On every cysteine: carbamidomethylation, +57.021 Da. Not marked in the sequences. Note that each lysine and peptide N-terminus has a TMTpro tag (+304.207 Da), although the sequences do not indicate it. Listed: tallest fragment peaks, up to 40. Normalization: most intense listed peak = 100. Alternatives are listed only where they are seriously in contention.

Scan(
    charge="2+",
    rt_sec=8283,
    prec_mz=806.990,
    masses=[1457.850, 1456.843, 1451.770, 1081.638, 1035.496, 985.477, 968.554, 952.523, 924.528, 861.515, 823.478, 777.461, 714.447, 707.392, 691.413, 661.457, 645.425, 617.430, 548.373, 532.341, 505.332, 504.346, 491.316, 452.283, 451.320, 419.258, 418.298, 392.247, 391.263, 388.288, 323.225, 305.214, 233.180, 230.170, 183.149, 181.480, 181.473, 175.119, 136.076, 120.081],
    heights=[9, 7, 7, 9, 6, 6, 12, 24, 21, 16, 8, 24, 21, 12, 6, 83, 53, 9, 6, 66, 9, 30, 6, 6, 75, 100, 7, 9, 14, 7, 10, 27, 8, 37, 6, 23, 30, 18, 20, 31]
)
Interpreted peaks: 451.320 y1; 661.457 y3; 968.554 y5; 1081.638 y6; 419.258 b1; 532.341 b2; 645.425 b3; 952.523 b5; 391.263 a1; 504.346 a2; 617.430 a3; 924.528 a5; 120.081 F immonium; 305.214 cleaved tag
Assignment: NILCFPIK (firm, 98%)
Mods: only the fixed ones | Monoisotopic mass: 1611.9668 Da | Bonds covered: 5 of 7 | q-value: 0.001 | Measured neutral mass: 1611.965 Da

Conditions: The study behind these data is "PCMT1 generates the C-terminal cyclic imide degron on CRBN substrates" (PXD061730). The study's record names Homo sapiens and Mus musculus. The protein sample was treated with trypsin for digestion. Spectra were acquired by HCD fragmentation; the instrument was Orbitrap Eclipse.